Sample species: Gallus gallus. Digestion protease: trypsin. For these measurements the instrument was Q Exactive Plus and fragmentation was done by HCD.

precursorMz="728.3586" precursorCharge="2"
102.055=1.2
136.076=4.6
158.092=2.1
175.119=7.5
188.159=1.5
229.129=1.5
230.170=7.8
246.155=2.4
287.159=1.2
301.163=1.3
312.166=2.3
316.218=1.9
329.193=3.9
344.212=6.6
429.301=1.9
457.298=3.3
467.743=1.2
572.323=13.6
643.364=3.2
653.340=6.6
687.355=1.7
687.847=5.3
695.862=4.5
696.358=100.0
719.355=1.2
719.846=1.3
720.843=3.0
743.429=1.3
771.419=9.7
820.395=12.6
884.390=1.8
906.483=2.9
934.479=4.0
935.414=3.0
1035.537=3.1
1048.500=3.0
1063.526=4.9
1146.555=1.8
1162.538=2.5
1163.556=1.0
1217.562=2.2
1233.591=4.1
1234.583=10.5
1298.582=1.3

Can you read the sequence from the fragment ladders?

Since the precursor at m/z 728.3586 has charge 2+, its neutral mass is 1454.703 Da.

y series, C-terminal residue first, counted from water plus a proton (19.018):
y1 175.119: +156.101 = R
y2 246.155: +71.036 = A
y ion 884.390: +638.235 = a gap that this step does not resolve
MH+ exceeds the last y ion by 571.32, corresponding to a gap that this step does not resolve

b fragments, read from the N-terminus, starting with one proton (1.007):
b1 344.212: +343.205 = N with the terminal +229.16
b2 457.298: +113.086 = L/I
b3 572.323: +115.025 = D
b4 643.364: +71.041 = A
b5 771.419: +128.055 = Q
b6 934.479: +163.060 = Y
b7 1063.526: +129.047 = E
Between the last b ion and the whole peptide (MH+ - H2O): 374.17 = a gap that this step does not resolve

The complement of y 246.155 lies 147.04 from b 1063.526: M(+15.99)

Match: [+229.1629]-NLDAQYEM[+15.9949]AR, calculated mass 1454.703 Da. The mass differences alone cannot distinguish L from I.

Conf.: 99%
Ions assigned:
102.055 imm E
136.076 imm Y
158.092 y1-17
175.119 y1
229.129 y2-17
230.170 intact tag
246.155 y2
316.218 a1
329.193 y3-64
344.212 b1
429.301 a2
457.298 b2
572.323 b3
643.364 b4
696.358 prec-64(2+)
719.355 prec-18(2+)
719.846 prec-17(2+)
743.429 a5
771.419 b5
820.395 y7-64
884.390 y7
906.483 a6
934.479 b6
1048.500 y9-64
1063.526 b7
1146.555 b8-64